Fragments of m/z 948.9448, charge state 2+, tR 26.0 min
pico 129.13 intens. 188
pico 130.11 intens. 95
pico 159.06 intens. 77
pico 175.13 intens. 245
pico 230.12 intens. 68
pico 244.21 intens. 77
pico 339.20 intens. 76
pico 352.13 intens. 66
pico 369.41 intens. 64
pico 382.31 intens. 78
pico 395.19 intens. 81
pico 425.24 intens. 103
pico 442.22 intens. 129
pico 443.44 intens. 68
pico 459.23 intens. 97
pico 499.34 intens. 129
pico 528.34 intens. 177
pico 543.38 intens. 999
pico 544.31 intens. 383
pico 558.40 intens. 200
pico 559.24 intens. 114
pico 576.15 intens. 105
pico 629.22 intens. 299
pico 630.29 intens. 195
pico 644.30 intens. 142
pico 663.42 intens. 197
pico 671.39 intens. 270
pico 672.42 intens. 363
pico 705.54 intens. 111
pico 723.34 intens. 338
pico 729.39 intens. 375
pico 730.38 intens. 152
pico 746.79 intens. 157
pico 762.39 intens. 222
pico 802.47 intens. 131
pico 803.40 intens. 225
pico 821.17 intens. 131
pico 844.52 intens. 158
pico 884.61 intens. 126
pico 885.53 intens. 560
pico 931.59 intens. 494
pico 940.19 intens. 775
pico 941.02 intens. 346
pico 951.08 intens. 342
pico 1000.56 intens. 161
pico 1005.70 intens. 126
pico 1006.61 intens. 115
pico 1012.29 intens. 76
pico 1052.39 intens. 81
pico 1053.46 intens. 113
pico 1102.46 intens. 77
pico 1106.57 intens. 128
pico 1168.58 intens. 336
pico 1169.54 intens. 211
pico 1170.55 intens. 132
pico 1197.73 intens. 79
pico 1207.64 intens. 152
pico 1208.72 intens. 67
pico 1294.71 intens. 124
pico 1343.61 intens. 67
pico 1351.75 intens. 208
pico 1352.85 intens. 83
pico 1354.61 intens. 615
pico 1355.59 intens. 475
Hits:
  WSGGPGPREEDADTPGLR (prob. 0.90)
Modified residues: none; Precursor mass error: -0.6 ppm; Explained intensity: 37%; Bonds covered: 6 of 17; Source protein: Rho guanine nucleotide exchange factor 17 (Arhgef17, Q80U35); Protein positions: 22-39; Protein's organism: Mus musculus; Measured neutral mass: 1895.875 Da; Order not fixed by the main ion series: W1-R8, A12-D13, P15-L17
Peak assignments: 175.13 y1, 425.24 y4-17, 442.22 y4, 543.38 y5, 544.31 y5 isotope, 729.39 y7, 730.38 y7 isotope, 803.40 y16-18(2+), 844.52 y8, 940.19 parent-18(2+), 1053.46 b10, 1102.46 y10, 1168.58 b11, 1169.54 b11 isotope, 1354.61 b13

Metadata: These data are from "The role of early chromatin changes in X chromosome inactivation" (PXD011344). Taxonomy: Mus musculus. The digesting enzyme was trypsin. Fragmentation by HCD; spectra measured on Orbitrap Fusion. Fragment masses are of low resolution, good to about 0.5 m/z.